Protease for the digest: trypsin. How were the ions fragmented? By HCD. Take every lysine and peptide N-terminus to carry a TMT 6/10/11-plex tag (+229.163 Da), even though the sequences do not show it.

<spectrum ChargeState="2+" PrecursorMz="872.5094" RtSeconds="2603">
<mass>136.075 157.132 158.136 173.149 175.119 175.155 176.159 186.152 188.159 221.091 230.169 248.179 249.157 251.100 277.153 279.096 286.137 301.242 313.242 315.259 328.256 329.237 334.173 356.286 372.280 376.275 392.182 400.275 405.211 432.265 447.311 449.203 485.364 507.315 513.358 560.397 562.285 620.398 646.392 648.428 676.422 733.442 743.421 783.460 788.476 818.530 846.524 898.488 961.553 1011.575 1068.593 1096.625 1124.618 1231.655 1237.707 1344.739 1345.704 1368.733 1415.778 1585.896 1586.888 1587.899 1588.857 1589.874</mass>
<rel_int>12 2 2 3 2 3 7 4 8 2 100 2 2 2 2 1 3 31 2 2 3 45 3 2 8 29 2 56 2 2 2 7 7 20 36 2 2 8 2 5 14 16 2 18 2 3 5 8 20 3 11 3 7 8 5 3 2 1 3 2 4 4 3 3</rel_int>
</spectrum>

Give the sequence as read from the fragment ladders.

At charge 2+, a precursor m/z of 872.5094 gives a neutral mass of 1743.004 Da.

The y series goes from the C-terminus, and its starting value is water plus a proton (19.018):
y1 376.275: +357.257 = K(+229.16)
y2 507.315: +131.040 = M
y3 620.398: +113.083 = L/I
y4 783.460: +163.062 = Y
y5 898.488: +115.028 = D
y6 1011.575: +113.087 = L/I
y7 1068.593: +57.018 = G
y8 1231.655: +163.062 = Y
y9 1344.739: +113.084 = L/I
y10 1415.778: +71.039 = A
Between the last y ion and the whole peptide (MH+): 328.23 = V with the terminal +229.16

We read the b series from the N-terminus, starting from a proton (1.007):
b1 329.237: +328.230 = V with the terminal +229.16
b2 400.275: +71.038 = A
b3 513.358: +113.083 = L/I
b4 676.422: +163.064 = Y
b5 733.442: +57.020 = G
b6 846.524: +113.082 = L/I
b7 961.553: +115.029 = D
b8 1124.618: +163.065 = Y
b9 1237.707: +113.089 = L/I
b10 1368.733: +131.026 = M
Interval from the last b ion to the full peptide (MH+ less H2O): 357.27 = K(+229.16)

We match the spectrum to VALYGIDYLMK, calculated mass 1743.005 Da. The steps do not tell L from I, so the letters chosen there are not shown by the ladders.

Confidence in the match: 0.90
Annotation:
imm Y	136.075
internal YG	221.091
cleaved tag	230.169
internal LY-CO	249.157
internal DY-CO	251.100
internal LY	277.153
internal DY	279.096
internal GID	286.137
a1+	301.242
b1+	329.237
internal LYG	334.173
a2+	372.280
y1+	376.275
internal IDY	392.182
b2+	400.275
internal ALYG	405.211
internal YGID	449.203
a3+	485.364
y2+	507.315
b3+	513.358
y3+	620.398
a4+	648.428
b4+	676.422
b5+	733.442
y4+	783.460
a6+	818.530
b6+	846.524
y5+	898.488
b7+	961.553
y6+	1011.575
y7+	1068.593
a8+	1096.625
b8+	1124.618
y8+	1231.655
b9+	1237.707
y9+	1344.739
b10+	1368.733
y10+	1415.778